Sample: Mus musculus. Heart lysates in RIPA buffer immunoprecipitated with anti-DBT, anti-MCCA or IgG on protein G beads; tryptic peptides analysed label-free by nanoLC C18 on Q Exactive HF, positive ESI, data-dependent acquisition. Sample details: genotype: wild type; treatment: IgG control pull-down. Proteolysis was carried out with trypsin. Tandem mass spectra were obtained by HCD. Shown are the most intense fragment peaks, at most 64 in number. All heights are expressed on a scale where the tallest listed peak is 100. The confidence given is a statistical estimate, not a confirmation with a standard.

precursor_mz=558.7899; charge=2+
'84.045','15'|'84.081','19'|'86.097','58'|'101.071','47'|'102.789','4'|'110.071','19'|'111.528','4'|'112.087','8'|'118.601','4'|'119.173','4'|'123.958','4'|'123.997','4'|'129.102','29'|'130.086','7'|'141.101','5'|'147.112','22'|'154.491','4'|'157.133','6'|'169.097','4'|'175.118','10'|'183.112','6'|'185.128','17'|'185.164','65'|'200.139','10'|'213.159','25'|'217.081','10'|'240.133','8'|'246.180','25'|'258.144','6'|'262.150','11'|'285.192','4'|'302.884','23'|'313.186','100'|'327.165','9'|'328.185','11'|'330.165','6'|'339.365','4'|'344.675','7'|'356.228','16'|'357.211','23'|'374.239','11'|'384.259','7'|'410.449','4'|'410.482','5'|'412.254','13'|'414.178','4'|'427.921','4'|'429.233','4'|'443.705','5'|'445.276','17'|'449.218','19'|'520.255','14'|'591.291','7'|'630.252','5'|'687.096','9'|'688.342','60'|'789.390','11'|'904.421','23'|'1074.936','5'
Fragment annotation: 147.11 (y1 +K), 449.22 (y3 +C(pam)Q), 520.26 (y4 +A), 591.29 (y5 +A), 688.34 (y6 +P), 344.68 (y6^2), 789.39 (y7 +T), 904.42 (y8 +D), 213.16 (b2 +VL), 328.19 (b3 +D), 429.23 (b4 +T), 129.10 (y1-18), 130.09 (y1-17), 258.14 (y2-17), 443.71 (y8-18^2), 185.16 (a2), 240.13 (internal PAA), 330.17 (internal LDT), 414.18 (internal PAAC(pam)), 84.05 (imm Q-17), 84.08 (imm K-17), 86.10 (imm L/I), 101.07 (imm Q)
Putative peptide: VLDTPAAC(pam)QK
Match confidence: leaning
Measured neutral mass: 1115.565 Da